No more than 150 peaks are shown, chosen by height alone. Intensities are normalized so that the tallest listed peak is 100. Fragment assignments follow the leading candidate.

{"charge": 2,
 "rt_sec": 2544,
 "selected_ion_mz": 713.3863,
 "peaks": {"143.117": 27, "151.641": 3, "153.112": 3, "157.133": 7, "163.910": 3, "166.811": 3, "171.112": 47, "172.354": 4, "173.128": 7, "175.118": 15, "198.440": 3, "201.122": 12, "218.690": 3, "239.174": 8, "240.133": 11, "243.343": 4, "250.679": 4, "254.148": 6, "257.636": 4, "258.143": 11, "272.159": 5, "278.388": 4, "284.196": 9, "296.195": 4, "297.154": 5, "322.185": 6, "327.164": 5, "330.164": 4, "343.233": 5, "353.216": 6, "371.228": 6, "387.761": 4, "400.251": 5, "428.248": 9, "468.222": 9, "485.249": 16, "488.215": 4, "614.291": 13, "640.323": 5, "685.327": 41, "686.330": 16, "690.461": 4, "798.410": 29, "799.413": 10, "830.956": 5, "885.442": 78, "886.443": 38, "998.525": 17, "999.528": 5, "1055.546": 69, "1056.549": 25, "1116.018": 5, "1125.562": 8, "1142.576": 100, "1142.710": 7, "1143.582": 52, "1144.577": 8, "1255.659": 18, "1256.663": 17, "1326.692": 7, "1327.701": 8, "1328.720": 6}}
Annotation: y(1) at 175.118 | y(2) at 322.185 | y(3) at 485.249 | y(4) at 614.291 | y(5) at 685.327 | y(6) at 798.410 | y(7) at 885.442 | y(8) at 998.525 | y(9) at 1055.546 | y(10) at 1142.576 | y(11) at 1255.659 | y(12) at 1326.692 | b(2) at 171.112 | b(3) at 284.196 | b(4) at 371.228 | b(5) at 428.248 | y(3)-NH3 at 468.222 | b(4)-H2O at 353.216 | a(2) at 143.117 | a(4) at 343.233 | a(5) at 400.251 | internal LS-CO at 173.128 | internal LS at 201.122 | internal LSG-H2O at 240.133 | internal ALS-H2O at 254.148 | internal LSG at 258.143 | internal ALS at 272.159 | y(5) isotope at 686.330 | y(6) isotope at 799.413 | y(7) isotope at 886.443 | y(8) isotope at 999.528 | y(9) isotope at 1056.549 | y(10) isotope at 1143.582 | y(10) 2nd isotope at 1144.577 | y(11) isotope at 1256.663 | y(12) isotope at 1327.701
Peptide: VALSGLSIAEYFR
P(correct): 99%
PTMs: none
Calculated monoisotopic mass: 1424.7664 Da
Mass error: -5.8 ppm
Intensity explained: 86%
Bond coverage: 12 of 12
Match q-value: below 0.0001
Species: Flavobacterium johnsoniae
Measured neutral mass: 1424.758 Da
Residues the ladder does not order: none

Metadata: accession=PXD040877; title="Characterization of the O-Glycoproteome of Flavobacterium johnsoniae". The specimen is from Flavobacterium johnsoniae UW101. Sample details: strain: UW101; material: soluble fraction; extract: SDS-PAGE gel bands, trypsin digest. Proteins were digested with trypsin. The instrument in this experiment was Orbitrap Fusion Lumos.